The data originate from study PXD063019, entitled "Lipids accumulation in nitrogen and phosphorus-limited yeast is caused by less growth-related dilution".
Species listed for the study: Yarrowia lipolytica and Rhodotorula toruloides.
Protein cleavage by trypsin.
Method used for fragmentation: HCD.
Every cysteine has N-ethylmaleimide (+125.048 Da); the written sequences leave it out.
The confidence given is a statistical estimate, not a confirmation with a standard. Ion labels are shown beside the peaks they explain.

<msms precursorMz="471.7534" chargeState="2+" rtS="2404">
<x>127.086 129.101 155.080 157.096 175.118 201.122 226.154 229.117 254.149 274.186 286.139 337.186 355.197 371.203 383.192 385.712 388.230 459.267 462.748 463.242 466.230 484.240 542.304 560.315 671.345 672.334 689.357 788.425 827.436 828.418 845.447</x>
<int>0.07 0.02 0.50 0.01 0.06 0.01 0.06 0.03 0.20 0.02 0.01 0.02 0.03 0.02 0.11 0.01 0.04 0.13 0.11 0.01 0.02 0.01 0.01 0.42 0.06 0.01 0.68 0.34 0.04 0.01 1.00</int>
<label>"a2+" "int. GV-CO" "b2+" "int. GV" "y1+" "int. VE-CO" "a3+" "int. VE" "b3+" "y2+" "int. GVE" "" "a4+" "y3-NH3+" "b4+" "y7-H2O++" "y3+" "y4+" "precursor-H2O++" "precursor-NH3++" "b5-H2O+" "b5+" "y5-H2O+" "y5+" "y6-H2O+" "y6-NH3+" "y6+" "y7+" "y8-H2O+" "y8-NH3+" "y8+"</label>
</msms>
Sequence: PGVETANVR
Conf.: confident, 99%
Alternative assignments: none
PTMs: none
Chemical formula: C39H67N13O14
Calculated mass: 941.4930 Da
Mass error: -0.8 ppm
Bond coverage: 8 of 8
Residues whose order the peaks leave open: none